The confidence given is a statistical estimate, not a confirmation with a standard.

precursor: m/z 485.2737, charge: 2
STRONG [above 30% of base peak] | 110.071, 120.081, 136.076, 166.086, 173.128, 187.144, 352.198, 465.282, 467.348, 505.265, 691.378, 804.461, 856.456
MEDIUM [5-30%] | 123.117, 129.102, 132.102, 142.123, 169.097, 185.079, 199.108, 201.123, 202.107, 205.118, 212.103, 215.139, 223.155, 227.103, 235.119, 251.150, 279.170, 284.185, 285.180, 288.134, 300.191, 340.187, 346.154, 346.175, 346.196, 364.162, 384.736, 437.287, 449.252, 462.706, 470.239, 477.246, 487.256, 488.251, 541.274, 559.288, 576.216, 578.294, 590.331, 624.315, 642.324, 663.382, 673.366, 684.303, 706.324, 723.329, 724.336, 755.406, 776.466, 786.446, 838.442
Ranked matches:
#1 ITLHPELF (confidence 99%)
Elemental formula: C47H72N10O12
Calculated mass: 968.5331 Da
Protein match: Long-chain-fatty-acid--CoA ligase 1 (ACSL1, P33121)
Protein positions: 656-663
Measured neutral mass: 968.533 Da
Residues the ladder does not order: P5-E6
Fragment matches: 166.086 -> y1 +F | 279.170 -> y2 +L | 505.265 -> y4 +PE | 642.324 -> y5 +H | 755.406 -> y6 +L | 856.456 -> y7 +T | 215.139 -> b2 +IT | 465.282 -> b4 +LH | 691.378 -> b6 +PE | 346.196 -> b6^2 | 804.461 -> b7 +L | 487.256 -> y4-H2O | 624.315 -> y5-H2O | 838.442 -> y7-H2O | 673.366 -> b6-H2O | 786.446 -> b7-H2O | 187.144 -> a2 | 437.287 -> a4 | 663.382 -> a6 | 776.466 -> a7 | 199.108 -> internal PE-CO | 223.155 -> internal LH-CO | 227.103 -> internal PE | 235.119 -> internal HP | 251.150 -> internal LH | 340.187 -> internal PEL | 352.198 -> internal TLH | 364.162 -> internal HPE | 449.252 -> internal TLHP | 477.246 -> internal LHPE | 110.071 -> imm(H) | 120.081 -> imm(F)

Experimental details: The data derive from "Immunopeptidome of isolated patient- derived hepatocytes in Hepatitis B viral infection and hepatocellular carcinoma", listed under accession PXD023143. Organism of origin: Homo sapiens. The sample: extract: HLA-I bound peptides (immunoprecipitation). The peptides were analyzed without enzymatic digestion. Acquisition details: instrument Orbitrap Fusion Lumos, fragmentation HCD.